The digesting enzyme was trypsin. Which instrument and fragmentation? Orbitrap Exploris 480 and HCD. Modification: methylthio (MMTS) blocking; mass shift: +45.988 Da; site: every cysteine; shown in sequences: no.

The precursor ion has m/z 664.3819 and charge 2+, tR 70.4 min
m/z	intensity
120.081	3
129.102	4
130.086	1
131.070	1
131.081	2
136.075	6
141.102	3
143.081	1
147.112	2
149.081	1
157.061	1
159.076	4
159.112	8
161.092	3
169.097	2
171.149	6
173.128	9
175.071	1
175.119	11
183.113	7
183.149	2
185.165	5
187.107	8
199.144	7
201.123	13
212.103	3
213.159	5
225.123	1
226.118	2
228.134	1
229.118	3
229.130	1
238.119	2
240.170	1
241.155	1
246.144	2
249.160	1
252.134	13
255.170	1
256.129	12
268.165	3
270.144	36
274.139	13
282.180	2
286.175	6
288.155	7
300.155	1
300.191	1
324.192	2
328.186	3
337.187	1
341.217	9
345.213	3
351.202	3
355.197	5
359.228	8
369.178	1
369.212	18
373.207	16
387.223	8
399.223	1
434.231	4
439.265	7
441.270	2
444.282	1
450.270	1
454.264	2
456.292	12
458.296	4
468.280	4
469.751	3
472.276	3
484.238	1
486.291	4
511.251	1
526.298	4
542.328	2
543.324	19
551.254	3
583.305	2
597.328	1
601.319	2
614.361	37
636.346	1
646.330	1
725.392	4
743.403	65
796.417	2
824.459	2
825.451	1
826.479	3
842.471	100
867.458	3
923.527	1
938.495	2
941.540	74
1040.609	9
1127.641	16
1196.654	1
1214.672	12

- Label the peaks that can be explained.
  [(131.081, "AS-CO internal"), (157.061, "SS-H2O internal"), (159.076, "AS internal"), (159.112, "SV-CO internal"), (169.097, "SV-H2O internal"), (171.149, "VV-CO internal"), (173.128, "a2+"), (175.071, "SS internal"), (175.119, "y1+"), (183.113, "b2-H2O+"), (187.107, "SV internal"), (199.144, "VV internal"), (201.123, "b2+"), (229.118, "VE internal"), (229.130, "y2-NH3+"), (238.119, "ASP-H2O internal"), (256.129, "ASP internal"), (268.165, "SVV-H2O internal"), (270.144, "b3-H2O+"), (274.139, "SSV internal"), (282.180, "PLA internal"), (286.175, "SVV internal"), (288.155, "b3+"), (300.155, "VEA internal"), (328.186, "VVE internal"), (359.228, "a4+"), (369.212, "b4-H2O+"), (373.207, "SSVV internal"), (387.223, "b4+"), (399.223, "VVEA internal"), (439.265, "y4-NH3+"), (456.292, "y4+"), (458.296, "a5+"), (468.280, "b5-H2O+"), (486.291, "b5+"), (526.298, "y5-NH3+"), (543.324, "y5+"), (614.361, "y6+"), (725.392, "y7-H2O+"), (743.403, "y7+"), (824.459, "y8-H2O+"), (825.451, "y8-NH3+"), (842.471, "y8+"), (923.527, "y9-H2O+"), (941.540, "y9+"), (1040.609, "y10+"), (1127.641, "y11+"), (1196.654, "y12-H2O+"), (1214.672, "y12+")]

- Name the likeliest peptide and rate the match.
  * ISSVVVEASPLAR, 99%

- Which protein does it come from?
  Glutaredoxin domain-containing protein (AXG93_3810s1140, A0A176VFE2), residues 422 to 434; number of other genes with the same peptide: 1.